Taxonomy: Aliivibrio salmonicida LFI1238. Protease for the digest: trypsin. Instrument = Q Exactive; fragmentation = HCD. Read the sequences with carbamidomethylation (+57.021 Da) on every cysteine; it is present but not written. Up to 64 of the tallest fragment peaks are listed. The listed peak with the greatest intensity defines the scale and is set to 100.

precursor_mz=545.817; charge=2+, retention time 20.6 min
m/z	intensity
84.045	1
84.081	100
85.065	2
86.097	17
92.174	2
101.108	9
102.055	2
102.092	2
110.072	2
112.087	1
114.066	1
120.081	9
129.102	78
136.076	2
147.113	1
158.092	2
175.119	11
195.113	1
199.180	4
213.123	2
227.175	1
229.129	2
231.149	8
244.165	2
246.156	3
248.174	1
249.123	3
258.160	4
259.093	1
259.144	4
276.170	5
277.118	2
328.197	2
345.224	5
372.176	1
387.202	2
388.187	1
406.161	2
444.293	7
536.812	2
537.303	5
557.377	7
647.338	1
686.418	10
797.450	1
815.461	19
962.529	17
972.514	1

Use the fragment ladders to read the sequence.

The precursor's neutral mass is 1089.619 Da, given m/z 545.817 and charge 2+.

y ions, from the C-terminus, starting at water plus a proton (19.018):
y1 175.119: +156.101 = R
y2 246.156: +71.037 = A
y3 345.224: +99.068 = V
y4 444.293: +99.069 = V
y5 557.377: +113.084 = L/I
y6 686.418: +129.041 = E
y7 815.461: +129.043 = E
y8 962.529: +147.068 = F
Going from the last y ion to the whole peptide (MH+): 128.10 = K

b series from the N-terminal end, starting value H+ (1.007):
b2 276.170: +275.163 = a gap that fits F + K (order open)
b? 647.338: +371.168 = a stretch that the mass alone does not identify

The matching peptide is KFEELVVAR; 1089.618 Da is its calculated mass. Telling L from I takes more than these masses.

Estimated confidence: 0.99
Fragment matches: {"y1": 175.12, "y2": 246.16, "y3": 345.22, "y4": 444.29, "y5": 557.38, "y6": 686.42, "y7": 815.46, "y8": 962.53, "b2": 276.17, "b5": 647.34, "y1-NH3": 158.09, "y2-NH3": 229.13, "y3-NH3": 328.20, "y7-H2O": 797.45, "b2-H2O": 258.16, "b2-NH3": 259.14, "b3-H2O": 387.20, "b3-NH3": 388.19, "a1": 101.11, "a2": 248.17, "p-H2O²⁺": 536.81, "p-NH3²⁺": 537.30, "int(EEL)": 372.18, "int(FEE)": 406.16, "immonium E-H2O": 84.05, "immonium K-NH3": 84.08, "immonium L/I": 86.10, "immonium E": 102.06, "immonium R-NH3": 112.09, "immonium F": 120.08}